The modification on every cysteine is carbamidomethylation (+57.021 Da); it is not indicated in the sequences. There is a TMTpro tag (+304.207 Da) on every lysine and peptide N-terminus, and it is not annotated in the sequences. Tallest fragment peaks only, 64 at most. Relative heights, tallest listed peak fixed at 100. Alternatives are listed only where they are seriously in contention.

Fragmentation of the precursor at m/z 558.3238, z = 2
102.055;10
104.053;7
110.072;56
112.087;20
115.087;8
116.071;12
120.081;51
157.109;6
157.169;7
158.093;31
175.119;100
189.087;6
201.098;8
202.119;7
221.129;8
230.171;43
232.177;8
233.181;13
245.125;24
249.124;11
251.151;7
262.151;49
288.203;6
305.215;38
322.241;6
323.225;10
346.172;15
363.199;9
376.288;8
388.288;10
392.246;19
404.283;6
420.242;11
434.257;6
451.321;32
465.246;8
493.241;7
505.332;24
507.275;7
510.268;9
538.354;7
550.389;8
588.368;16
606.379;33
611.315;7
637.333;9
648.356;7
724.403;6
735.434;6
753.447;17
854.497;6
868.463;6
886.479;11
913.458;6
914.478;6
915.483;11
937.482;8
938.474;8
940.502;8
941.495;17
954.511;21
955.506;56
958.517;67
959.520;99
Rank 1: SITFTSR 80% or SLTFTSR 20%
The sequence fits with Ile and with Leu.
Ions assigned for the first candidate:
175.119  y1
120.081  Imm-F
262.151  y2
305.215  tag ion
606.379  b3
158.093  y1-NH3
245.125  y2-NH3
505.332  b2
112.087  Imm-R-NH3
392.246  b1
753.447  b4
588.368  b3-H2O
346.172  y3-NH3
510.268  y4
363.199  y3
493.241  y4-NH3
611.315  y5
724.403  y6
854.497  b5
157.109  y1-H2O
735.434  b4-H2O

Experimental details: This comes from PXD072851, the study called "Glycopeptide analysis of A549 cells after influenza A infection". Experimental condition: organism: Homo sapiens; influenza A virus; strain: A549; material: cells; fraction: F13. Cleavage enzyme: trypsin. Peptides were fragmented with HCD.